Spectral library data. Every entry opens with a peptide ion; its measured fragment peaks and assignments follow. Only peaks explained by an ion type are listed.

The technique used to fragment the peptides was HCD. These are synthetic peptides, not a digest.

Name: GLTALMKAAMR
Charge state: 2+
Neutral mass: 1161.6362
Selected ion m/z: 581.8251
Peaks
143.118, 18 a2
171.113, 17 b2
175.119, 15 y1
244.166, 9 a3
254.150, 12 b3-H2O
286.177, 4 internal LTA
306.158, 5 y2
315.203, 4 a4
325.187, 31 b4-H2O
343.198, 30 b4
377.197, 11 y3
410.731, 14 y7 2+
428.287, 11 a5
438.268, 8 b5-H2O
446.249, 32 y8 2+
448.234, 37 y4
456.284, 19 b5
487.769, 5 y9-H2O 2+
496.773, 100 y9 2+
553.319, 8 y10 2+
569.312, 6 b6-H2O
576.329, 53 y5
587.320, 9 b6
707.369, 83 y6
786.458, 5 b8
820.453, 43 y7
857.489, 4 b9
891.490, 24 y8
988.526, 3 b10
992.539, 21 y9
Certainty: 0.99

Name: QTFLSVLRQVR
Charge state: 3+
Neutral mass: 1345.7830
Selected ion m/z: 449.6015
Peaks
120.081, 33 imm(F)
158.092, 1 y1-NH3
159.113, 4 internal SV-CO
175.119, 10 y1
187.108, 2 internal SV
201.123, 1 internal LS
202.118, 2 a2
212.103, 7 b2-H2O
213.087, 3 b2-NH3
221.128, 3 internal TF-CO
230.114, 2 b2
233.165, 8 internal FL-CO
249.124, 2 internal TF
261.160, 2 internal FL
336.219, 4 y5 2+
359.172, 2 b3-H2O
360.155, 1 b3-NH3
385.753, 9 y6 2+
402.246, 4 y3
420.265, 1 y7-H2O 2+
420.758, 3 y7-NH3 2+
429.269, 100 y7 2+
443.598, 76 parent-H2O 3+
476.805, 4 y8-H2O 2+
485.812, 74 y8 2+
528.303, 2 b9-H2O 2+
541.317, 5 y4-NH3
550.342, 2 y9-H2O 2+
550.840, 2 y9-H2O 2+ isotope
559.347, 79 y9 2+
586.843, 1 b10 2+
600.865, 3 y10-H2O 2+
609.870, 20 y10 2+
654.405, 10 y5-NH3
753.475, 2 y6-NH3
840.506, 7 y7-NH3
953.592, 1 y8-NH3
Certainty: 0.99

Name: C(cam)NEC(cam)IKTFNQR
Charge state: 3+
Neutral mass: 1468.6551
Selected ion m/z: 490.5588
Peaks
120.081, 16 imm(F)
133.043, 51 a1
175.119, 12 y1
242.186, 5 internal IK
244.095, 5 internal NE
246.127, 11 internal C(cam)I-CO
258.054, 13 b2-NH3
272.068, 4 internal EC(cam)-H2O
274.121, 4 internal C(cam)I
275.081, 15 b2
286.150, 4 y2-NH3
290.080, 10 internal EC(cam)
303.178, 10 y2
387.097, 15 b3-NH3
388.215, 4 y6-H2O 2+
388.707, 7 y6-NH3 2+
397.220, 27 y6 2+
400.193, 6 y3-NH3
404.123, 24 b3
417.221, 39 y3
444.757, 4 y7-H2O 2+
453.761, 12 y7 2+
484.556, 11 parent-H2O 3+
484.886, 18 parent-NH3 3+
524.770, 4 y8-H2O 2+
525.267, 7 y8-NH3 2+
533.777, 33 y8 2+
546.144, 4 b4-H2O
547.130, 5 b4-NH3
564.156, 6 b4
564.289, 50 y4
589.293, 29 y9-H2O 2+
598.298, 30 y9 2+
646.311, 4 y10-H2O 2+
646.807, 18 y10-NH3 2+
647.321, 19 y5-H2O
648.316, 6 y5-NH3
655.320, 32 y10 2+
665.337, 100 y5
776.411, 4 y6-NH3
793.432, 32 y6
906.519, 8 y7
Certainty: 0.99

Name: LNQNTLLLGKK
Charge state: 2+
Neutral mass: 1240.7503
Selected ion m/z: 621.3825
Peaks
129.102, 49 y1-H2O
130.086, 17 y1-NH3
147.113, 42 y1
186.124, 30 internal GK
200.140, 17 a2
211.108, 34 b2-NH3
215.139, 9 internal TL
228.134, 64 b2
243.109, 32 internal NQ
275.208, 14 y2
299.207, 10 internal LGK
329.183, 11 internal NTL
332.229, 70 y3
339.167, 9 b3-NH3
356.192, 17 b3
442.265, 13 internal NTLL
445.313, 64 y4
498.814, 44 y9-H2O 2+
499.308, 54 y9-NH3 2+
507.819, 20 y9 2+
554.255, 9 b5-NH3
556.329, 31 y10-NH3 2+
558.397, 48 y5
564.841, 68 y10 2+
612.872, 34 parent-NH3 2+
667.342, 12 b6-NH3
671.482, 40 y6
772.529, 58 y7
780.426, 10 b7-NH3
869.549, 15 y8-NH3
886.571, 100 y8
996.617, 9 y9-H2O
997.607, 39 y9-NH3
1014.630, 66 y9
1128.678, 18 y10
Certainty: 0.99

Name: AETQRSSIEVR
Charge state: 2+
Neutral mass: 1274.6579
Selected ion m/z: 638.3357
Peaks
102.055, 7 imm(E)
112.087, 5 imm(R-NH3)
158.093, 11 y1-NH3
173.092, 18 a2
175.119, 52 y1
201.087, 23 b2
230.114, 7 internal TQ
257.161, 11 y2-NH3
274.187, 100 y2
302.135, 4 b3
403.230, 8 y3
479.257, 3 y8-NH3 2+
487.770, 4 y8 2+
516.309, 5 y4
529.785, 6 y9-NH3 2+
538.296, 29 y9 2+
586.296, 7 b5
603.350, 11 y5
629.330, 14 parent-H2O 2+
629.827, 15 parent-NH3 2+
672.363, 3 y6-H2O
673.351, 3 y6-NH3
690.379, 31 y6
732.361, 3 a7
760.357, 9 b7
829.451, 18 y7-NH3
845.448, 13 a8
873.446, 12 b8
957.505, 9 y8-NH3
974.488, 27 a9
984.466, 3 b9-H2O
985.472, 3 b9-H2O isotope
1002.485, 68 b9
1058.564, 12 y9-NH3
1073.565, 6 a10
1101.554, 7 b10
Certainty: 0.99

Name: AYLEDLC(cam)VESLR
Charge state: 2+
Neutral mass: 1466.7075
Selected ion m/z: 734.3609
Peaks
136.075, 17 imm(Y)
175.118, 10 y1
207.112, 70 a2
215.138, 10 internal LE-CO
235.107, 87 b2
243.133, 20 internal LE
249.159, 6 internal YL-CO
277.154, 4 internal YL
288.203, 5 y2
340.151, 2 internal LED-H2O
348.191, 29 b3
358.160, 19 internal LED
375.234, 22 y3
389.149, 2 internal DLC(cam)
406.195, 4 internal YLE
449.239, 4 a4
471.244, 3 internal LEDL
477.233, 9 b4
486.266, 2 y4-H2O
504.277, 30 y4
521.221, 4 internal YLED
560.769, 2 y9 2+
574.249, 7 b5-H2O
592.259, 10 b5
603.345, 26 y5
608.302, 5 y10-H2O 2+
617.310, 24 y10 2+
687.332, 2 b6-H2O
698.839, 4 y11 2+
705.343, 6 b6
725.349, 3 parent-H2O 2+
763.375, 73 y6
865.372, 2 b7
876.458, 39 y7
946.432, 1 b8-H2O
964.443, 2 b8
973.476, 1 y8-H2O
991.485, 93 y8
1102.518, 8 y9-H2O
1120.528, 100 y9
1215.600, 2 y10-H2O
1233.611, 56 y10
Certainty: 0.99